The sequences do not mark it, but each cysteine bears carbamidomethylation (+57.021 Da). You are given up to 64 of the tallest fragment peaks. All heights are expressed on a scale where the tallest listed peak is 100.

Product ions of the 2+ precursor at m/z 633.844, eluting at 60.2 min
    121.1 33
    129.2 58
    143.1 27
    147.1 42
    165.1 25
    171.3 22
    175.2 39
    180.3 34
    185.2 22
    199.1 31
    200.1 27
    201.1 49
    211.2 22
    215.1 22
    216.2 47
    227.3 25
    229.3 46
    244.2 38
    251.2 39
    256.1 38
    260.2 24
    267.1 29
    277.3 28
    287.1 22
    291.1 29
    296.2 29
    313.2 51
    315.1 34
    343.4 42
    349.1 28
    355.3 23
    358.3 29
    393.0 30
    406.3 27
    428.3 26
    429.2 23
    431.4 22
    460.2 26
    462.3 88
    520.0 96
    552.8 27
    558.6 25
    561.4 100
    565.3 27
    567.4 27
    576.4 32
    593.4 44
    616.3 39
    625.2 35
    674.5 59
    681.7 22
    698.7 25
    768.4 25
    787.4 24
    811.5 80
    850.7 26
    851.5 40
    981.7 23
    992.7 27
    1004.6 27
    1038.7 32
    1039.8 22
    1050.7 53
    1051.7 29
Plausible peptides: {"DLGGLHIVGTER": "99%"}
Modified residues: none; Calculated mass: 1265.6728 Da; Intensity explained: 38%; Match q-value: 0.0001; Source protein: Protein translocase subunit SecA (secA, Q9RWU0); Measured neutral mass: 1265.673 Da; Residues the ladder does not order: G4-L5, G9-E11
Peaks accounted for: y1 (175.2), a2 (201.1), b2-H2O (211.2), b2 (229.3), y2-NH3 (287.1), y7++ (406.3), a5 (428.3), y4 (462.3), y10++ (520.0), y5 (561.4), y11++ (576.4), b6 (593.4), prec-H2O++ (625.2), y6 (674.5), b8-H2O (787.4), y7 (811.5), y9 (981.7), y10 (1038.7), y10 isotope (1039.8)

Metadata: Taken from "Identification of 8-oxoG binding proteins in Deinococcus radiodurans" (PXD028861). Species of origin: Deinococcus radiodurans R1 = ATCC 13939 = DSM 20539. Conditions of this sample: strain: R1 (ATCC 13939); material: whole-cell lysate; genotype: wild type; treatment: 8-oxoG-modified RNA bait; medium: TGY; time: harvested at OD600 0.8; extract: RNA affinity pull-down eluate. enzyme=trypsin. MS2 fragmentation method: HCD. Fragments were measured at unit resolution, so match them within 0.5 m/z.